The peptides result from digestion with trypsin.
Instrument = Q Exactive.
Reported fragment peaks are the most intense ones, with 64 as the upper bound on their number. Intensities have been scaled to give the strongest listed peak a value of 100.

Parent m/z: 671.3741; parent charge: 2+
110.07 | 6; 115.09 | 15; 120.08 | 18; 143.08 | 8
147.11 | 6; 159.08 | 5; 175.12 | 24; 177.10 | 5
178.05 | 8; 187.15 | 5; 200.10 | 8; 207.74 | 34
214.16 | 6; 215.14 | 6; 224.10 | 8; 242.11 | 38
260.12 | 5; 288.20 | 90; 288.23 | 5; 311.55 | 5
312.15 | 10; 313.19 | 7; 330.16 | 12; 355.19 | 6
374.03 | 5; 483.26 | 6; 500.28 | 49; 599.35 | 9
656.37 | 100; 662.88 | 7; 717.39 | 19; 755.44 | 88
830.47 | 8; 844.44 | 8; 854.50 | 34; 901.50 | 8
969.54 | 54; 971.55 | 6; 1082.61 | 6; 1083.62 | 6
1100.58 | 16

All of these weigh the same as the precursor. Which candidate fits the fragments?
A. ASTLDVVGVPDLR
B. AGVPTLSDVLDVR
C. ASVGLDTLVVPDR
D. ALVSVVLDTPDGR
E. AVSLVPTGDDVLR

Answer: A
Count of matched b and y ions: 11 for A, 1 for B, 2 for C, 1 for D and 2 for E.

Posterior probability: 0.99
Fragment ions:
159.08 b2
175.12 y1
187.15 internal TL-CO
215.14 internal TL
242.11 b3-H2O
260.12 b3
288.20 y2
312.15 internal VPD
355.19 b4-H2O
483.26 y4-NH3
500.28 y4
599.35 y5
656.37 y6
755.44 y7
854.50 y8
969.54 y9
1082.61 y10
1083.62 y10 13C